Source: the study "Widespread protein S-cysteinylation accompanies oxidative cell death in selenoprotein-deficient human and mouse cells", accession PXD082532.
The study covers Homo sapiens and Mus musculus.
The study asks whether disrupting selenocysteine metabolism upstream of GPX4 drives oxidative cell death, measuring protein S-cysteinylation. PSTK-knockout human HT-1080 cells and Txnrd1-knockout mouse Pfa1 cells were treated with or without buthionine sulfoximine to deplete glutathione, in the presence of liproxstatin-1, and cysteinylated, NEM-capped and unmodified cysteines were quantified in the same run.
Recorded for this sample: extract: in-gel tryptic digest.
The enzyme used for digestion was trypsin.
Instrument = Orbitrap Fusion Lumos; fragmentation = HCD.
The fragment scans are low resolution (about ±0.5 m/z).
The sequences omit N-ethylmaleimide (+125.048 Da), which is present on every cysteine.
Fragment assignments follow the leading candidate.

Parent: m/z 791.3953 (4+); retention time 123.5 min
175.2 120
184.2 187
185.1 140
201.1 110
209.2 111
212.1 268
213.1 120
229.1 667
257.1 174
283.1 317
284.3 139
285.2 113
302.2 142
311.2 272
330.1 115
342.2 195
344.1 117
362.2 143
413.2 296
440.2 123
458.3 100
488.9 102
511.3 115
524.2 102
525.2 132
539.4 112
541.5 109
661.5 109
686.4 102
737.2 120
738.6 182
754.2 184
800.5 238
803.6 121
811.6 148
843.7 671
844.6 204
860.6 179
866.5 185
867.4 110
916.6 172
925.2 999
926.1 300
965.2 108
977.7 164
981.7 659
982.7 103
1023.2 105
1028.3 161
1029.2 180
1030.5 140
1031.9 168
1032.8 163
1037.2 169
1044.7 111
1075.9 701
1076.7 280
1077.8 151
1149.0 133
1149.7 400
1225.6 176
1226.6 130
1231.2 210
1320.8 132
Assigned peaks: 175.2 = y1 +R | 283.1 = y4++ +KM(ox)D | 737.2 = y6 +DG | 1225.6 = y10 | 738.6 = y12++ +HI | 843.7 = y14++ +PL | 925.2 = y15++ +Y | 981.7 = y16++ +L | 1075.9 = y18++ +ST | 229.1 = b2 +NN | 342.2 = b3 +I | 1023.2 = y17-H2O++ | 212.1 = b2-NH3 | 440.2 = b4-NH3 | 201.1 = a2 | 866.5 = b7 or y7 | 1149.0 = y19++ or b19++ | 1226.6 = y10 iso1
Top candidate: NNIDVFYFSTLYPLHILFVEDGKM(ox)DR
Estimated confidence: confident, 99%
Modifications: oxidation on M24
Monoisotopic mass: 3161.5532 Da
Precursor mass error: -0.4 ppm
Matched intensity: 44%
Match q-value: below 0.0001
From protein: AP-1 complex subunit beta-1 (AP1B1, Q10567)
Protein positions: 818-843
Organism: Homo sapiens